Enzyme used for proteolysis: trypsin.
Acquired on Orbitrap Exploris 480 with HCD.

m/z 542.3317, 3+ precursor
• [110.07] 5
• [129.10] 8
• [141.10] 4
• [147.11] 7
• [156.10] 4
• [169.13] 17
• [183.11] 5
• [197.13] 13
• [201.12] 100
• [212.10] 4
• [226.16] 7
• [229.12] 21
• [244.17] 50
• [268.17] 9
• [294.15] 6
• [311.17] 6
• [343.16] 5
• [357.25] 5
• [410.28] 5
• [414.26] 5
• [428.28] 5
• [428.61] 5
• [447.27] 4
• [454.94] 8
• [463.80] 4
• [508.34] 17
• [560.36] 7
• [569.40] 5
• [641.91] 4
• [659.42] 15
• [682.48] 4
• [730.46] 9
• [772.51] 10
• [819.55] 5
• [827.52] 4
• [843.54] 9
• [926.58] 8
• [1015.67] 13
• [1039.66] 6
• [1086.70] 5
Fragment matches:
147.11  y1 +K
244.17  y2 +P
357.25  y3 +I
569.40  y5 +LV
682.48  y6 +L
819.55  y7 +H
410.28  y7(2+)
1015.67  y9 +PV
508.34  y9(2+)
1086.70  y10 +A
641.91  y12(2+) +PV
428.28  y12(3+)
229.12  b2 +DI
343.16  b3 +N
129.10  y1-H2O
226.16  y2-H2O
201.12  a2
169.13  PV-CO internal
197.13  PV internal
212.10  NP internal
268.17  PVA internal
311.17  NPV internal
447.27  PVHL internal
560.36  PVHLL internal
659.42  PVHLLV internal
110.07  immonium H
428.61  y12(3+) M+1
Call: DINPVAPVHLLVIPK [0.65] or DINPVAPVHILVIPK [0.30]
Leucine and isoleucine cannot be told apart here.
Neutral mass: 1623.973 Da